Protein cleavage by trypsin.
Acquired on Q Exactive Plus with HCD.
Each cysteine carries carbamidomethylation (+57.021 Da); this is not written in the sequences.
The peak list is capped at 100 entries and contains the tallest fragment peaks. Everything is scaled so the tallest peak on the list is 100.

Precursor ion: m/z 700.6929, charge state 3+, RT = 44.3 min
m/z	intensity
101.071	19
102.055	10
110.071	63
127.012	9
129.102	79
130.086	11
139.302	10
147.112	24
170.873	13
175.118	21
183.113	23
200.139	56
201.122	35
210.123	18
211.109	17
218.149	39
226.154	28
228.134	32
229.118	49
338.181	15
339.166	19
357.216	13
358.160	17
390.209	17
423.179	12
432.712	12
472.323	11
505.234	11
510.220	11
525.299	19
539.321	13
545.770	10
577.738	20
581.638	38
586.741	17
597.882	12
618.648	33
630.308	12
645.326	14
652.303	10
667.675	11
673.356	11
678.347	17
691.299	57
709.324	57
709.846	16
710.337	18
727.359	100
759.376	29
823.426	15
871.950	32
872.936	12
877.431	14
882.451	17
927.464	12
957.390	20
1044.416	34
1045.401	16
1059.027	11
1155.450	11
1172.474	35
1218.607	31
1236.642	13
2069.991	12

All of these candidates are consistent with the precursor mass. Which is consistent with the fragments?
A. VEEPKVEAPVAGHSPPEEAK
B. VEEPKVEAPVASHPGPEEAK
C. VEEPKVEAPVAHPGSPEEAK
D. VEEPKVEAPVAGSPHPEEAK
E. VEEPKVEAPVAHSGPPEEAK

Answer: B
Matching b and y ions: 12 for A, 16 for B, 12 for C, 13 for D and 13 for E.

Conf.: 0.99
Fragment assignments:
727.359: y7
129.102: y1-H2O
110.071: imm H
200.139: y2-H2O
229.118: b2
218.149: y2
581.638: y17^3
201.122: a2
871.950: y17^2
1218.607: y12
759.376: y15^2
226.154: internal PK
147.112: y1
525.299: internal PKVEA
710.337: y7-NH3
358.160: b3
211.109: b2-H2O
678.347: b13-H2O^2
882.451: b8
709.846: y14^2
823.426: y16^2
877.431: b17^2
645.326: y13^2
1236.642: b12
432.712: y8^2
630.308: y6
927.464: y18-H2O^2
130.086: y1-NH3
510.220: internal PGPEE
102.055: imm E